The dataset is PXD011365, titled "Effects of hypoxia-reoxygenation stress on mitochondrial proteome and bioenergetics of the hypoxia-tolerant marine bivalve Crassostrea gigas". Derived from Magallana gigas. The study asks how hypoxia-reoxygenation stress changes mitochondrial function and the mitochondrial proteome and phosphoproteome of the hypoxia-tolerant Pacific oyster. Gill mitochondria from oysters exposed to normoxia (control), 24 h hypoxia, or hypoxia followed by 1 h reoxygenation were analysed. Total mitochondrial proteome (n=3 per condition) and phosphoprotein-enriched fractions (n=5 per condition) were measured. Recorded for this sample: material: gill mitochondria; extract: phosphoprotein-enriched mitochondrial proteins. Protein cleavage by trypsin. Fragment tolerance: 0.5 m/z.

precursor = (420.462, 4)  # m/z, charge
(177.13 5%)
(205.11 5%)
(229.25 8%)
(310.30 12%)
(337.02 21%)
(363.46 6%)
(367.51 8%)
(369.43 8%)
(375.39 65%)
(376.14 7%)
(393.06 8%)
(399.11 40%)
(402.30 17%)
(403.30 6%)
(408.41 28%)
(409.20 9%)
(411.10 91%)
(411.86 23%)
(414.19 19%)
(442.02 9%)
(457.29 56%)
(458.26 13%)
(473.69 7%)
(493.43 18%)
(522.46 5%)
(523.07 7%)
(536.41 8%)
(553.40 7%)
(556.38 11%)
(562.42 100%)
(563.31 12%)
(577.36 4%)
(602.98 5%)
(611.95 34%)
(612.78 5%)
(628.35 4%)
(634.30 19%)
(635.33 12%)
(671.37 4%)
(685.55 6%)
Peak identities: 229.25 -> y3²⁺, 310.30 -> y2, 367.51 -> b6²⁺, 375.39 -> b9³⁺, 408.41 -> b10³⁺, 457.29 -> y3, 458.26 -> y3 isotope, 473.69 -> y7²⁺, 553.40 -> b9-H2O²⁺, 556.38 -> y4, 562.42 -> b9²⁺, 602.98 -> b10-H2O²⁺, 611.95 -> b10²⁺, 671.37 -> y5, 685.55 -> b11²⁺
Best hit: LKKPEHC[+57.0215]DDVFYK
Chance of being right: 0.99
Molecular formula: C76H115N19O22S
Monoisotopic mass: 1677.8185 Da
Cleavages seen: 5 of 12
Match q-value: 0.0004
Order not shown by the fragments: L1-H6, C7-D8, Y12-K13